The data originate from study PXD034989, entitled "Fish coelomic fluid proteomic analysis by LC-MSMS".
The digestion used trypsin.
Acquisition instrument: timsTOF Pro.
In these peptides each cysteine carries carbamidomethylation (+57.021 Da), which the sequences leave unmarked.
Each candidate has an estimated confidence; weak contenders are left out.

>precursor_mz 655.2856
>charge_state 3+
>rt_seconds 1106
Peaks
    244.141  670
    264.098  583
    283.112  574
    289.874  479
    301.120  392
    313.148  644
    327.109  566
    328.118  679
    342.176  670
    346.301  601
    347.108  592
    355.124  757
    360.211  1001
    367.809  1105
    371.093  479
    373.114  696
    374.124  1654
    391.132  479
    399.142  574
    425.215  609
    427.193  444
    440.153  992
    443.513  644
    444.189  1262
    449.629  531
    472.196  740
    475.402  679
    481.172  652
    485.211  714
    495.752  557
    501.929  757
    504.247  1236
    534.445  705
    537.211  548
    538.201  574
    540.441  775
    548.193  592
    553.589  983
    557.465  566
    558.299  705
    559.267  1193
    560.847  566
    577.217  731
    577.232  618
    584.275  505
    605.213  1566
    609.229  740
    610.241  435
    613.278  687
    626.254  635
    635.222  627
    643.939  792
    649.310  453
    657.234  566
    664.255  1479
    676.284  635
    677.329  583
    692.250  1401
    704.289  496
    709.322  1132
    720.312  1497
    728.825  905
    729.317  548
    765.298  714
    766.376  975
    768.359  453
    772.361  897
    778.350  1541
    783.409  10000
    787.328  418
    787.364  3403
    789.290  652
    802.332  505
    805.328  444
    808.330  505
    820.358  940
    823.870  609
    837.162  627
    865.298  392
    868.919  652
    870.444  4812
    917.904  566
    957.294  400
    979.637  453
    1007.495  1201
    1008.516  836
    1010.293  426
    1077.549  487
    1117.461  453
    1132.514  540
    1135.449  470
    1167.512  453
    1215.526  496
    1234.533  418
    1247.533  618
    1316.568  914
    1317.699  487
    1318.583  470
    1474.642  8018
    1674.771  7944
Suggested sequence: ECTVGSYCHSPQQAPSR
How sure: high
Also possible: -
Formula: C79H122N26O29S2
Calculated mass: 1962.8312 Da
Share of listed intensity explained: 48%
Cleavages seen: 10 of 16
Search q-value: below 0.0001
Order not shown by the fragments: S6-Y7, P11-Q12, Q13-R17
Annotated peaks: y5 at 558.299 | y7 at 783.409 | y8 at 870.444 | y9 at 1007.495 | y9 2+ at 504.247 | y10 at 1167.512 | y10 2+ at 584.275 | y12 2+ at 709.322 | y13 at 1474.642 | y14 2+ at 787.364 | y15 at 1674.771 | y16 2+ at 917.904 | b3 at 391.132 | y2-H2O at 244.141 | y3-NH3 at 342.176 | y7-NH3 at 766.376 | y13-H2O 2+ at 728.825 | y13-NH3 2+ at 729.317 | y14-H2O 2+ at 778.350 | b3-H2O at 373.114 | SPQ internal at 313.148 | PQQA internal at 425.215 | SYCH internal at 548.193